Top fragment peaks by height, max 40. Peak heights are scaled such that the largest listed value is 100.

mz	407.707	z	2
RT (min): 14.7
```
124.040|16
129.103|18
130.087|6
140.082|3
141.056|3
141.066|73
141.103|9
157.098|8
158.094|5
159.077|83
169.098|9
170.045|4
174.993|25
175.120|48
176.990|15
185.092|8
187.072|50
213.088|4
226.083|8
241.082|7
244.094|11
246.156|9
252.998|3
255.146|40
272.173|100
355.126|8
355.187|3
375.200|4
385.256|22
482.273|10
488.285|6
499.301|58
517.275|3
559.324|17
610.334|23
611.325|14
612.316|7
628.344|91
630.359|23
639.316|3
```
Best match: GEENLPR (99%)
Formula: C33H55N11O13; Bond coverage: 5 of 6; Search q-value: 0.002; Protein: FAD-linked oxidoreductase fmqD (fmqD, Q4WLW6); Protein positions: 467-473; Neutral mass: 813.399 Da
Annotated peaks:
```
124.040|16 unknown
129.103|18 unknown
130.087|6 unknown
140.082|3 unknown
141.056|3 unknown
141.066|73 unknown
141.103|9 unknown
157.098|8 unknown
158.094|5 y1-NH3
159.077|83 a2
169.098|9 unknown
170.045|4 unknown
174.993|25 unknown
175.120|48 y1
176.990|15 unknown
185.092|8 unknown
187.072|50 b2
213.088|4 unknown
226.083|8 int(EN-H2O)
241.082|7 unknown
244.094|11 int(EN)
246.156|9 unknown
252.998|3 unknown
255.146|40 y2-NH3
272.173|100 y2
355.126|8 unknown
355.187|3 unknown
375.200|4 unknown
385.256|22 y3
482.273|10 y4-NH3
488.285|6 unknown
499.301|58 y4
517.275|3 unknown
559.324|17 unknown
610.334|23 y5-H2O
611.325|14 unknown
612.316|7 unknown
628.344|91 y5
630.359|23 unknown
639.316|3 unknown
```

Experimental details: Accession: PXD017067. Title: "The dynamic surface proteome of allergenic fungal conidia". The sample: material: resting conidia. Digestion of the proteins employed trypsin. Tandem mass spectra were obtained on Q Exactive.